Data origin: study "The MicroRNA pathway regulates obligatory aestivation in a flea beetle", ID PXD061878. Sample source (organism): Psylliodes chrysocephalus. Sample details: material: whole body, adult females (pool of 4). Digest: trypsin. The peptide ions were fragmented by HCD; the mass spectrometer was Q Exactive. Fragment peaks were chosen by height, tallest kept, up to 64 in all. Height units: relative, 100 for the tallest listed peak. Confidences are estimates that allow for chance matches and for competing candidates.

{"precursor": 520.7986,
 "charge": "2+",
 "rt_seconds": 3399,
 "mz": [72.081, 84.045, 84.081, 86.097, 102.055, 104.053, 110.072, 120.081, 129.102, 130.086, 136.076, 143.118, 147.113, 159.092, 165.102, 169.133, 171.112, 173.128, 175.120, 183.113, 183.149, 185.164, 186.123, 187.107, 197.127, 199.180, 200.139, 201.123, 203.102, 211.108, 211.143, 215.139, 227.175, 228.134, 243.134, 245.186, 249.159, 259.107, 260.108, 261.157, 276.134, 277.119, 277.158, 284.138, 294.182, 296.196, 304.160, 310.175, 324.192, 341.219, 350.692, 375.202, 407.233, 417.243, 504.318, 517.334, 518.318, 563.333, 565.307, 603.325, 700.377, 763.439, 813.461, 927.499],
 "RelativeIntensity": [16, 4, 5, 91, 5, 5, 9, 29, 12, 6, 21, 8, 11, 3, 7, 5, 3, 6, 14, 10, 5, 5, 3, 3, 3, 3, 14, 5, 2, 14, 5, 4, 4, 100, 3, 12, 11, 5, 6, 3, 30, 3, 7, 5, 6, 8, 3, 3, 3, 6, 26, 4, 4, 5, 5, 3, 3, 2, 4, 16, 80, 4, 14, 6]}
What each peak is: 175.120: y1, 304.160: y2, 417.243: y3, 603.325: y4, 700.377: y5, 350.692: y5++, 813.461: y6, 407.233: y6++, 927.499: y7, 228.134: b2, 341.219: b3, 211.108: b2-NH3, 324.192: b3-NH3, 200.139: a2, 183.149: int LP-CO, 211.143: int LP, 215.139: int IE-CO, 243.134: int IE, 284.138: int PW, 84.045: E-H2O immonium, 86.097: L/I immonium, 102.055: E immonium, 159.092: W immonium
Likeliest peptide: LNLPWIER - 99%
Chemical formula: C49H77N13O12 | Calculated monoisotopic mass: 1039.5815 Da | Share of listed intensity explained: 59% | Backbone bonds with an ion: 7 of 7 | Source protein: Uncharacterized protein (PSYICH_LOCUS6605, A0A9P0GAY1) | Location: 53-60 | Taxon: Psylliodes chrysocephalus